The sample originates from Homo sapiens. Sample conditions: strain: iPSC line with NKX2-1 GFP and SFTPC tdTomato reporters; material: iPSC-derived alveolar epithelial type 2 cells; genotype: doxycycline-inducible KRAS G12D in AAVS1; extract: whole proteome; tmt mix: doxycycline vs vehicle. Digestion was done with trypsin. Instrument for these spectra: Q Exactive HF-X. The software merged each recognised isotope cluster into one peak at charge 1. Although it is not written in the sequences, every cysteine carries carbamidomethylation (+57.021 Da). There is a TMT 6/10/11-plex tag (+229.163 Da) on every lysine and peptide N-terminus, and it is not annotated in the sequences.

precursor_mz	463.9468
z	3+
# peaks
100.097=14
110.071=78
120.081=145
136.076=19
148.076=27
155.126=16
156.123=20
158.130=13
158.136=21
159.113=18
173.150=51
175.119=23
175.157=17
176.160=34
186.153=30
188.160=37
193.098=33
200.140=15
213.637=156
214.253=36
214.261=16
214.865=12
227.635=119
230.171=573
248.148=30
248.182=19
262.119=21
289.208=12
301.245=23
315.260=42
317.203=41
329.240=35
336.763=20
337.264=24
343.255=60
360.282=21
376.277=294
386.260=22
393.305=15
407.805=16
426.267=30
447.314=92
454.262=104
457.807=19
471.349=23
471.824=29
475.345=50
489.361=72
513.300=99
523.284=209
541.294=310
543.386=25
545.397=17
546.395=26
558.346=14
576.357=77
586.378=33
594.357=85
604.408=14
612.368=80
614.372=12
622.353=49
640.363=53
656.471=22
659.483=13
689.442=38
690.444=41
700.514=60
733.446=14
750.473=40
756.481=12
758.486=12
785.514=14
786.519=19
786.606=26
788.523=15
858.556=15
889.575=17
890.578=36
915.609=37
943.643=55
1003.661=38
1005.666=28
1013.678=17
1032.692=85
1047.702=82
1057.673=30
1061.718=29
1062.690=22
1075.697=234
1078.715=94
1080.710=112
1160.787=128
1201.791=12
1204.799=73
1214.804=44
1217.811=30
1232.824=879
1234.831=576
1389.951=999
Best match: SHSVFNIK
Match confidence: secure, 99%
Could also be: none found
Mods: only the fixed ones
Elemental formula: C58[13C]8H106N14[15N]2O16
Monoisotopic mass: 1388.8182 Da
Error: +0.3 ppm
Intensity explained: 31%
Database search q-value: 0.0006
Source protein: Kinesin-like protein KIF23 (KIF23, Q02241)
Organism: Homo sapiens
Measured neutral mass: 1388.819 Da
Fragment annotation: 110.071 immonium H, 120.081 immonium F, 227.635 b2(2+), 230.171 intact tag, 289.208 a1, 317.203 b1, 376.277 y1, 426.267 a2, 454.262 b2, 471.349 y2-H2O, 489.361 y2, 513.300 a3, 523.284 b3-H2O, 541.294 b3, 586.378 y3-NH3, 612.368 a4, 622.353 b4-H2O, 640.363 b4, 733.446 y4-NH3, 750.473 y4